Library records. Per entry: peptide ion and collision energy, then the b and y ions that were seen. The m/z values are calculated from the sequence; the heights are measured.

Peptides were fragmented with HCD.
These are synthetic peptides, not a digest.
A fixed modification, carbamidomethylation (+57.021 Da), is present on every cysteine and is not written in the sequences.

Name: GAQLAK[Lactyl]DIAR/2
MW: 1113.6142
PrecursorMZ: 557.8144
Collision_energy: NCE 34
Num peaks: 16
129.066 19 b2
175.119 23 y1
246.156 10 y2
257.124 38 b3
337.695 2 y5(2+)
359.240 20 y3
370.208 5 b4
373.214 4 y6(2+)
429.756 1 y7(2+)
441.246 2 b5
474.267 28 y4
641.362 1 b6
674.383 44 y5
745.420 100 y6
858.504 71 y7
986.563 7 y8

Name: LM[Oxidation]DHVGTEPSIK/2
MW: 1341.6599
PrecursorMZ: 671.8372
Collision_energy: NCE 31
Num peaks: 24
147.113 100 y1
260.197 11 y2
261.127 2 b2
347.229 16 y3
376.154 3 b3
444.282 30 y4
484.264 20 y9(2+)
498.726 6 b9(2+)
513.213 17 b4
541.777 4 y10(2+)
542.242 4 b10(2+)
573.324 1 y5
612.281 12 b5
615.295 9 y11(2+)
669.302 7 b6
731.393 44 y7
770.350 1 b7
830.462 17 y8
899.393 11 b8
967.521 2 y9
996.445 3 b9
1082.548 14 y10
1083.478 11 b10
1196.562 2 b11

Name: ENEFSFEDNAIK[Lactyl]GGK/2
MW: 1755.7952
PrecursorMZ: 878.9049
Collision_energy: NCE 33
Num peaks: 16
147.113 14 y1
204.134 13 y2
244.093 35 b2
261.156 53 y3
373.135 35 b3
461.272 100 y4
520.204 4 b4
574.356 27 y5
645.393 15 y6
759.436 18 y7
874.463 29 y8
1003.505 40 y9
1150.574 34 y10
1237.606 56 y11
1384.674 28 y12
1513.717 7 y13